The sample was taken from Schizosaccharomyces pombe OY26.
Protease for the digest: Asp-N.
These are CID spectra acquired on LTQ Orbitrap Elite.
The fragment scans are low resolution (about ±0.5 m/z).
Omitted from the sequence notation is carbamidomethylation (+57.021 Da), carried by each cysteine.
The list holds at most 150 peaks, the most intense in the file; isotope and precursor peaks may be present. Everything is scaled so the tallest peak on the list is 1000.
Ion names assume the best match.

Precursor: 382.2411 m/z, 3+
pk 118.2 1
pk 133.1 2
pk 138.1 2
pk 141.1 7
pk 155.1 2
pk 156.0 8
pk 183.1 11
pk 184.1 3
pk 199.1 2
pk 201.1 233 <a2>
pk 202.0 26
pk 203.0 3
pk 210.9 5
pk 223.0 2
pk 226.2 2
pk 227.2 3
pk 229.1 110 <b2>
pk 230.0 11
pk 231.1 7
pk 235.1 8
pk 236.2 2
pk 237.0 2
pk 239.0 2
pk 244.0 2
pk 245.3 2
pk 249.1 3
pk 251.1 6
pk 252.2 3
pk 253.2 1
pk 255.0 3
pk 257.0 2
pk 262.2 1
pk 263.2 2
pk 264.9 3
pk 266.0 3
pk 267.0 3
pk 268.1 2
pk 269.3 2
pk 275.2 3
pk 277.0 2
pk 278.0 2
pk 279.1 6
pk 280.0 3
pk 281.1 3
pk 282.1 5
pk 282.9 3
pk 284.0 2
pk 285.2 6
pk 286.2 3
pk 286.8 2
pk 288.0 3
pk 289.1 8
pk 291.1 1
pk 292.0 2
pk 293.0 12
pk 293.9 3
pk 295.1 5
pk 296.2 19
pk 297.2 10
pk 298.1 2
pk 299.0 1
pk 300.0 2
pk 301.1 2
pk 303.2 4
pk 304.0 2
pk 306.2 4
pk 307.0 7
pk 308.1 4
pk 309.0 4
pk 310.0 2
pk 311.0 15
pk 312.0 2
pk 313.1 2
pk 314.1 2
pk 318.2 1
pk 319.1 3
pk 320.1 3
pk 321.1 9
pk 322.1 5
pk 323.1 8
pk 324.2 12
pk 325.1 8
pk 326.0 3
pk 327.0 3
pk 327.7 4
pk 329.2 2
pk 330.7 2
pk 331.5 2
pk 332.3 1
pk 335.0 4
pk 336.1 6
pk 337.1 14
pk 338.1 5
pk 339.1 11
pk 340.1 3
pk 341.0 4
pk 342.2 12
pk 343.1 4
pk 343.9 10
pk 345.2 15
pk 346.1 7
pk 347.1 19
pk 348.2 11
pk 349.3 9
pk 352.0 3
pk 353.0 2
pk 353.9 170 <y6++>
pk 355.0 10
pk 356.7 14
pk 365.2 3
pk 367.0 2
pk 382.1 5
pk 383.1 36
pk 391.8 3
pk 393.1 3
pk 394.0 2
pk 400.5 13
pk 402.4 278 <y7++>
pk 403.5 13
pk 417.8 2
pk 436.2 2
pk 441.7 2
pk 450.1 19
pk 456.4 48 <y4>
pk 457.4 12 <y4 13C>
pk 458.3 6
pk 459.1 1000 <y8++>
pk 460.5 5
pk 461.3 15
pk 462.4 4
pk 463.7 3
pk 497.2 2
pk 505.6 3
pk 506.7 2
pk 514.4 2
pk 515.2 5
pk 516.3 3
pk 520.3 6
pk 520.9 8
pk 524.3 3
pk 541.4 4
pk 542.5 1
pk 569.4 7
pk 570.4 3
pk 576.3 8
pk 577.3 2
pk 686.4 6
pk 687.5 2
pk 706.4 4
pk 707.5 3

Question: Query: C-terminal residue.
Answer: It is valine (V).

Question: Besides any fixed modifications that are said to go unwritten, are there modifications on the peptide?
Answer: No modifications to list.

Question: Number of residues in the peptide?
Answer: The peptide is 10 residues long.

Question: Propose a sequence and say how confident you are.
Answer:
#1 DIIPHIPKLV | 0.99